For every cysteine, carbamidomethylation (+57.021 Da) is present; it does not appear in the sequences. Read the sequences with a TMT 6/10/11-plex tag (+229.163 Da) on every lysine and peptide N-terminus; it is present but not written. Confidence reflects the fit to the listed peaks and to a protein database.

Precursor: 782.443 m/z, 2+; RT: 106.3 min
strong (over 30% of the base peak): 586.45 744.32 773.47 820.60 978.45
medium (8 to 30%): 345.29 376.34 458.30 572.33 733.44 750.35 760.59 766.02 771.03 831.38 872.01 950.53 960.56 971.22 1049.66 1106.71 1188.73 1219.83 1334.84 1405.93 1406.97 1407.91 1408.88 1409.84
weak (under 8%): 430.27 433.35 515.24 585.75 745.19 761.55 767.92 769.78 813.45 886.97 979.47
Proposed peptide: DLGGGDSFPLK
ID confidence: 99%
Chemical formula: C65[13C]8H116N14[15N]2O21 | Calculated monoisotopic mass: 1562.8710 Da | Intensity explained: 76% | Protein: Amine-terminal domain cyclin (PAPYR_3254, A0ABQ8UQ95) | Organism: Paratrimastix pyriformis | Neutral mass: 1562.871 Da
Fragment assignments:
345.29,b1
376.34,y1
430.27,a2
458.30,b2
515.24,b3
572.33,b4
586.45,y3
733.44,y4
744.32,b6
745.19,b6 13C
773.47,prec-18(2+)
813.45,b7-18
820.60,y5
831.38,b7
950.53,a8
960.56,b8-18
978.45,b8
979.47,b8 13C
1049.66,y8
1106.71,y9
1188.73,b10
1219.83,y10

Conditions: organism=Paratrimastix pyriformis. Sample details: material: cells; tmt channels: differential centrifugation subcellular fractions (LOPIT). The proteins underwent trypsin digestion. These are CID spectra acquired on Orbitrap Fusion. Expect fragment mass errors of up to 0.5 m/z.